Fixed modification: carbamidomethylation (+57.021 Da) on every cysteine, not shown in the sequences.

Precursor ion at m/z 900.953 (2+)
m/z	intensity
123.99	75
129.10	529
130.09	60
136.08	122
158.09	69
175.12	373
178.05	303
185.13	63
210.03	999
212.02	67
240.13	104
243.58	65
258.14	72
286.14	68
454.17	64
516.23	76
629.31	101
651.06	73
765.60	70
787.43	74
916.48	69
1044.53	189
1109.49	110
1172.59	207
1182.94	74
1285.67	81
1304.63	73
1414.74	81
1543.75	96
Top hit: KEEELQQEEEQLLR (99%)
Matched intensity: 36% | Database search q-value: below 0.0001 | Protein: Trichohyalin (TCHH, Q07283) | Neutral mass: 1799.891 Da | Stretches of unproven order: K1-E2, E9-L13
Ion assignments: y1 175.12 | y6 787.43 | y7 916.48 | y8 1044.53 | y9 1172.59 | y10 1285.67 | y11 1414.74 | y12 1543.75 | b2 258.14 | b4 516.23 | b5 629.31 | y1-17 158.09 | b2-18 240.13

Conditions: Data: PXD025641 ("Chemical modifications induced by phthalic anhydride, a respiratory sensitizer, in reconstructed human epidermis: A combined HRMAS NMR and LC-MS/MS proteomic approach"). Organism: Homo sapiens. Recorded for this sample: material: reconstructed human epidermis; treatment: phthalic anhydride (13C). The proteins underwent trypsin digestion. MS instrument: Q Exactive HF.